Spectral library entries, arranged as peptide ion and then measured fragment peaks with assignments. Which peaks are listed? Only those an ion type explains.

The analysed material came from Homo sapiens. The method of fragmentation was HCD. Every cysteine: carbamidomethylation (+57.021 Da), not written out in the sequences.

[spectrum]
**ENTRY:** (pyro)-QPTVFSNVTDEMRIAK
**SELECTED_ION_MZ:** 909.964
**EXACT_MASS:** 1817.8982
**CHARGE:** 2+
m/z 120.081; intensity 25; annotation immonium F,
m/z 129.103; intensity 31; annotation y1-H2O,
m/z 130.087; intensity 15; annotation y1-NH3,
m/z 147.113; intensity 16; annotation y1,
m/z 218.151; intensity 13; annotation y2,
m/z 235.109; intensity 8; annotation int. FS,
m/z 245.078; intensity 6; annotation int. DE,
m/z 282.148; intensity 7; annotation a3,
m/z 310.141; intensity 25; annotation b3,
m/z 381.214; intensity 88; annotation a4,
m/z 391.198; intensity 32; annotation b4-H2O,
m/z 409.209; intensity 100; annotation b4,
m/z 487.336; intensity 9; annotation y4,
m/z 556.278; intensity 16; annotation b5,
m/z 618.377; intensity 12; annotation y5,
m/z 632.319; intensity 12; annotation y11^2,
m/z 705.859; intensity 15; annotation y12^2,
m/z 747.416; intensity 33; annotation y6,
m/z 856.432; intensity 20; annotation b8,
m/z 862.456; intensity 9; annotation y7,
m/z 963.487; intensity 39; annotation y8,
m/z 1062.548; intensity 9; annotation y9,
m/z 1176.605; intensity 12; annotation y10,
m/z 1263.645; intensity 46; annotation y11
Confidence in the match: 99%

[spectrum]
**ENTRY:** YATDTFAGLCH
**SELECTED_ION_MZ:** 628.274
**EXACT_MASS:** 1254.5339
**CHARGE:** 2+
m/z 110.072; intensity 27; annotation immonium H,
m/z 120.081; intensity 27; annotation immonium F,
m/z 133.044; intensity 4; annotation immonium C(cam),
m/z 136.076; intensity 100; annotation immonium Y,
m/z 143.118; intensity 9; annotation int. GL-CO,
m/z 156.077; intensity 29; annotation y1,
m/z 171.114; intensity 15; annotation int. GL,
m/z 173.092; intensity 4; annotation int. AT,
m/z 207.113; intensity 65; annotation a2,
m/z 217.082; intensity 11; annotation int. TD,
m/z 235.108; intensity 45; annotation b2,
m/z 242.151; intensity 9; annotation int. AGL,
m/z 298.097; intensity 10; annotation y2-H2O,
m/z 316.107; intensity 32; annotation y2,
m/z 336.156; intensity 4; annotation b3,
m/z 429.196; intensity 5; annotation y3,
m/z 486.214; intensity 24; annotation y4,
m/z 557.248; intensity 31; annotation y5,
m/z 619.266; intensity 4; annotation p-H2O^2,
m/z 704.319; intensity 19; annotation y6,
m/z 805.368; intensity 23; annotation y7,
m/z 920.385; intensity 16; annotation y8,
m/z 1021.443; intensity 22; annotation y9,
m/z 1092.472; intensity 10; annotation y10
Confidence in the match: 99%